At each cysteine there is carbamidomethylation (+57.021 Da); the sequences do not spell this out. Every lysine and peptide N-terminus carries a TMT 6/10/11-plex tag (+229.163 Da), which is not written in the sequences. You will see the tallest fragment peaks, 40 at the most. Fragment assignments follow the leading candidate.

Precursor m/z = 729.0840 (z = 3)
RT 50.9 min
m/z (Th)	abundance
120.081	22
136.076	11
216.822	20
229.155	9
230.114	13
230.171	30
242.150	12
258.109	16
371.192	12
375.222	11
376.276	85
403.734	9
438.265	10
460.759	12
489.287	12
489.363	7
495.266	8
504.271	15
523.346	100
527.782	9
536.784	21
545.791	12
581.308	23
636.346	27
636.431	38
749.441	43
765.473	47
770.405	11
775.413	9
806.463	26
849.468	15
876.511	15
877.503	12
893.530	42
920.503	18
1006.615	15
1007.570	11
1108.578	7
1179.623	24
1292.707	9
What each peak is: y1 = 376.276; y2 = 523.346; y3 = 636.431; y4 = 765.473; y5 = 893.530; y6 = 1006.615; b3 = 489.287; b5 = 749.441; b6 = 806.463; b7 = 920.503; b9 = 1108.578; b10 = 1179.623; b11 = 1292.707; y5-NH3 = 876.511; y5-H2O++ = 438.265; int QE-CO = 230.114; int IQ = 242.150; int QE = 258.109; int IQE = 371.192; imm F = 120.081; cleaved tag = 230.171
Best match: SATFIGNSTAIQELFK (secure)
Modifications: only the fixed ones
Theoretical neutral mass: 2184.2196 Da
Mass error: +4.8 ppm
Share of listed intensity explained: 70%
Cleavages seen: 11 of 15
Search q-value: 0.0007
Precursor neutral mass: 2184.230 Da

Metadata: The origin of the sample is Rattus norvegicus. The proteins were cleaved with trypsin. For these measurements the instrument was Q Exactive HF and fragmentation was done by HCD.